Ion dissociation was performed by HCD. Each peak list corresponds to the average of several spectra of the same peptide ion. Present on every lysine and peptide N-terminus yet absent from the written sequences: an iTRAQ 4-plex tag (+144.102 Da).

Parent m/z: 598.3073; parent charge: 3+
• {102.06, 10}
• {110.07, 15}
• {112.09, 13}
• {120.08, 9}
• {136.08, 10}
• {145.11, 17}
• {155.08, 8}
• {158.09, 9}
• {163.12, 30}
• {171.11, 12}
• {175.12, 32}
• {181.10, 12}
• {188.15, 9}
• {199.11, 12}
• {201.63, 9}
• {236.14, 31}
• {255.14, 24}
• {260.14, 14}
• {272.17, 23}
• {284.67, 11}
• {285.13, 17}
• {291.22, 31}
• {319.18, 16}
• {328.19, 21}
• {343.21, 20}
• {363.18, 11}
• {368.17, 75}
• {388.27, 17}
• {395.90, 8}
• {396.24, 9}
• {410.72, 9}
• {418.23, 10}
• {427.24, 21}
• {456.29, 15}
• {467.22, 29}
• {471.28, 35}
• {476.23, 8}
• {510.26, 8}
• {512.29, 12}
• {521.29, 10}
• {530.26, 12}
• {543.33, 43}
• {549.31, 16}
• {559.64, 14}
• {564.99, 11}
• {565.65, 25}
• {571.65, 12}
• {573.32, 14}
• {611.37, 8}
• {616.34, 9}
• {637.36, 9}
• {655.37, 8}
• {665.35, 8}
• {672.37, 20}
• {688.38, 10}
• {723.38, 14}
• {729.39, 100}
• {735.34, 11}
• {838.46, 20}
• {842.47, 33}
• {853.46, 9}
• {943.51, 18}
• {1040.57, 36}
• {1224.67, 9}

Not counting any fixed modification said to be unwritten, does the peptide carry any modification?
Yes. On the peptide: phosphorylation on S3.

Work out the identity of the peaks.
{"y_1": 175.12, "y_2": 272.17, "y_3": 343.21, "y_4": 456.29, "y_5": 543.33, "y_6": 672.37, "y_7": 729.39, "y_8": 842.47, "y_9": 943.51, "y_10": 1040.57, "y_12": 1224.67, "b_2(2+)": 201.63, "b_3(2+)": 285.13, "b_7(2+)": 476.23, "y_1-17": 158.09, "y_2-17": 255.14, "b_3-98": 471.28, "b_3-98(2+)": 236.14, "b_4-98(2+)": 284.67, "b_5-98": 655.37, "b_5-18": 735.34, "b_5-98(2+)": 328.19, "b_5-18(2+)": 368.17, "b_7-98": 853.46, "b_7-98(2+)": 427.24, "b_7-18(2+)": 467.22, "b_9-98(2+)": 512.29, "p-98(3+)": 565.65, "internal LG": 171.11, "internal PT-18": 181.10, "internal PT": 199.11, "imm E": 102.06, "imm R-17": 112.09, "whole tag": 145.11}

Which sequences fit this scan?
TRS[Phospho]PSPTLGESLAPR 95%

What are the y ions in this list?
y1, y2, y3, y4, y5, y6, y7, y8, y9, y10 and y12.

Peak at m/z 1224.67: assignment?
The peak at m/z 1224.67 belongs to y_12, i.e. the last 12 residues (PSPTLGESLAPR), charge 1+.